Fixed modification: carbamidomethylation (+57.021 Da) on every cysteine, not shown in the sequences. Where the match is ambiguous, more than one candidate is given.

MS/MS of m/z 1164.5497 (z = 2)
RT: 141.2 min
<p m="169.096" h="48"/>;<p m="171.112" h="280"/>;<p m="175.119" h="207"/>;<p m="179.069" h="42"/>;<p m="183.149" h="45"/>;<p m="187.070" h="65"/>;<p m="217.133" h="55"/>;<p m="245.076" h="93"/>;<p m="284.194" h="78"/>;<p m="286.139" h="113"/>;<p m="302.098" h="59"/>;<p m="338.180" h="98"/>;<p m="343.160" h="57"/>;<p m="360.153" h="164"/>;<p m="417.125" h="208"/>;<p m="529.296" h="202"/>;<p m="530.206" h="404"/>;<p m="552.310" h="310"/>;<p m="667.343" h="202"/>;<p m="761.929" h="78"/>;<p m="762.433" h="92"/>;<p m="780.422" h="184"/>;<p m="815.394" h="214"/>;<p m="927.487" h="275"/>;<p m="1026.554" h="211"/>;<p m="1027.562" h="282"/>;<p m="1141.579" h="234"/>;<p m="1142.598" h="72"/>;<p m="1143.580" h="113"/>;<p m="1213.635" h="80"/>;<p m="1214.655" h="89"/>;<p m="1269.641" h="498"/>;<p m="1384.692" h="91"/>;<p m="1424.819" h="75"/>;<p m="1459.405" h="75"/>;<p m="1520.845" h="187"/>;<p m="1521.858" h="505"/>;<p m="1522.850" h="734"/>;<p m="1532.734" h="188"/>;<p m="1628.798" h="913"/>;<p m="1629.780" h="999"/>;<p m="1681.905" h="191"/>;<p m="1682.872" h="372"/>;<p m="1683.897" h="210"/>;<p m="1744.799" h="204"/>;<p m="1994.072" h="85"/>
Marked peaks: 175.119 [y1 +R], 338.180 [y2 +Y], 552.310 [y4 +TL], 667.343 [y5 +D], 780.422 [y6 +L], 927.487 [y7 +F], 1026.554 [y8 +V], 1141.579 [y9 +D], 1269.641 [y11 +GA], 1628.798 [y14 +PFD], 171.112 [b2 +AV], 284.194 [b3 +L], 286.139 [int(LGD)], 302.098 [int(GDE)], 343.160 [int(GADV)], 360.153 [int(DPF)], 417.125 [int(GDED)]
Candidates:
* AVLGDEDPFDGADVFLDTLYR (confident, 99%)
Chemical formula: C105H154N24O36 | Explained intensity: 41% | Backbone bonds with an ion: 12 of 20 | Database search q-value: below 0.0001 | Protein match: Transcriptional regulator, TetR family (SPO1780, Q5LSI8) | Protein positions: 177-197 | Organism: Ruegeria pomeroyi | Observed mass: 2327.085 Da

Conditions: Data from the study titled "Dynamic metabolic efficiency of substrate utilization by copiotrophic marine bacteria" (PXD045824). Species listed for the study: Alteromonas macleodii and Ruegeria pomeroyi DSS-3. Sample details: strain: DSS-3; material: cells; medium: acetate. The digesting enzyme was trypsin. For these measurements the instrument was Orbitrap Fusion.